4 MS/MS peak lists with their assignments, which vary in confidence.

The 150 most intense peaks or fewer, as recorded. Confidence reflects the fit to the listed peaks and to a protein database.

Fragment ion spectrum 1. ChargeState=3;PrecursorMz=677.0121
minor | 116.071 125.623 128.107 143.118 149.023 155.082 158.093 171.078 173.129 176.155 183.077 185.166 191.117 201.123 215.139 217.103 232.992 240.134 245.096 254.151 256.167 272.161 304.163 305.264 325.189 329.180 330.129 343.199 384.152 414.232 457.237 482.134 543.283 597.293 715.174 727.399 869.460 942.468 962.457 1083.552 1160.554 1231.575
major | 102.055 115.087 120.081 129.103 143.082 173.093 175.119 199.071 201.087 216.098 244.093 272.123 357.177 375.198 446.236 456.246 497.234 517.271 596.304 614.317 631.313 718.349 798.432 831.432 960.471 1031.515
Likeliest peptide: (cam)-GELVSAIAAEAELSNAAAER (confidence 0.70)
Measured neutral mass: 2028.014 Da
What each peak is: y1 (175.119) | y2 (304.163) | y3 (375.198) | y4 (446.236) | y5 (517.271) | y6 (631.313) | y7 (718.349) | y8 (831.432) | y9 (960.471) | y10 (1031.515) | y11 (1160.554) | y12 (1231.575) | b2 (244.093) | b3 (357.177) | b4 (456.246) | b5 (543.283) | b6 (614.317) | b7 (727.399) | b8 (798.432) | b9 (869.460) | y1-NH3 (158.093) | y9-H2O (942.468) | b6-H2O (596.304) | a2 (216.098) | a3 (329.180) | AA-CO internal (115.087) | AA internal (143.082) | AE-CO internal (173.093) | LS-CO internal (173.129) | AE-H2O internal (183.077) | AE internal (201.087) | LS internal (201.123) | SAI-H2O internal (254.151) | AIA internal (256.167) | AAE internal (272.123) | SAI internal (272.161) | EAE internal (330.129) | SAIA internal (343.199) | imm. E (102.055) | a2 iso1 (217.103) | b2 iso1 (245.096)

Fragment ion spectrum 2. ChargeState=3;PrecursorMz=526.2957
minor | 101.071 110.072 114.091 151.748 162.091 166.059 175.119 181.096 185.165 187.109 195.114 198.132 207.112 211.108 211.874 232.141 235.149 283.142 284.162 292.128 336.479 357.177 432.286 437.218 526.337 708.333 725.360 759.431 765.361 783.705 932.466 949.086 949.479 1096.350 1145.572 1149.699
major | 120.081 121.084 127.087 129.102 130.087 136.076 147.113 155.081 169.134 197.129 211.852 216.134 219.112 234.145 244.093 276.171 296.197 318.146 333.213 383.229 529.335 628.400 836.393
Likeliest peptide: (+26)-AGYFKDQIVPVVSK (confidence 0.85)
Share of listed intensity explained: 82%; Source protein: Beta-ketothiolase BktB (bktB, Q0KBP1); Position in protein: 193-206; Measured neutral mass: 1575.865 Da
What each peak is: y1 (147.113) | y2 (234.145) | y3 (333.213) | y4 (432.286) | y5 (529.335) | y6 (628.400) | b2 (155.081) | b3 (318.146) | b6 (708.333) | b7 (836.393) | b8 (949.479) | y1-H2O (129.102) | y1-NH3 (130.087) | y2-H2O (216.134) | a2 (127.087) | VP-CO internal (169.134) | VS internal (187.109) | VP internal (197.129) | DQ internal (244.093) | FK internal (276.171) | VPV internal (296.197) | DQI internal (357.177) | PVVS internal (383.229) | imm. Q (101.071) | imm. F (120.081) | imm. Y (136.076) | imm. F iso1 (121.084) | VP internal iso1 (198.132) | y2 iso1 (235.149)

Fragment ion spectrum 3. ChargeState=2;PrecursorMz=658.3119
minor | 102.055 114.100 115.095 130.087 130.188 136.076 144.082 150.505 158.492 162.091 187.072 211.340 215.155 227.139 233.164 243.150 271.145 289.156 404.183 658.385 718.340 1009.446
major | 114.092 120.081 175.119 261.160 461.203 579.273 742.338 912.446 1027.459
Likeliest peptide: (ac)-VFDGLYSTSER (confidence 0.85)
Share of listed intensity explained: 78%; Source protein: Outer membrane protein assembly factor BamC (bamC, Q0KCC5); Position in protein: 177-187; Measured neutral mass: 1314.609 Da
What each peak is: y1 (175.119) | y5 (579.273) | y6 (742.338) | y8 (912.446) | y9 (1027.459) | b2 (289.156) | b3 (404.183) | b4 (461.203) | b2-H2O (271.145) | a1 (114.092) | a2 (261.160) | imm. E (102.055) | imm. F (120.081) | imm. Y (136.076) | a1 iso1 (115.095)

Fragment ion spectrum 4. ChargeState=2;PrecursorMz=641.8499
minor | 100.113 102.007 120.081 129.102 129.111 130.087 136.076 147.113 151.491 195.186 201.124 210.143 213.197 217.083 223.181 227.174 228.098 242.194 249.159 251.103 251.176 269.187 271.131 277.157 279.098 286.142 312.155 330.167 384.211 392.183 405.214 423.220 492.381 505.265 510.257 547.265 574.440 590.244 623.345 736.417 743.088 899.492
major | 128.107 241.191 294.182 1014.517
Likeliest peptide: (ac)-IIDYIISEFK (confidence 0.85)
Share of listed intensity explained: 88%; Source protein: Chaperone protein DnaK (dnaK, Q0K757); Position in protein: 237-246; Measured neutral mass: 1281.685 Da
What each peak is: y1 (147.113) | y2 (294.182) | y3 (423.220) | y4 (510.257) | y5 (623.345) | y6 (736.417) | y7 (899.492) | y8 (1014.517) | b2 (269.187) | b3 (384.211) | b4 (547.265) | y1-H2O (129.102) | y1-NH3 (130.087) | y2-NH3 (277.157) | y3-H2O (405.214) | b2-H2O (251.176) | a1 (128.107) | a2 (241.191) | IS internal (201.124) | SE internal (217.083) | II internal (227.174) | DY-CO internal (251.103) | DY internal (279.098) | ISE-H2O internal (312.155) | ISE internal (330.167) | IDY internal (392.183) | IDYI internal (505.265) | imm. F (120.081) | imm. Y (136.076) | a1 iso1 (129.111) | a2 iso1 (242.194)

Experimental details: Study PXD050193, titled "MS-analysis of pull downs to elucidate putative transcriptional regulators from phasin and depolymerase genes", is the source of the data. Organism of origin: Cupriavidus necator H16. Protease used: trypsin. The data come from Q Exactive HF. Note that fragments of known charge are reported as if singly charged.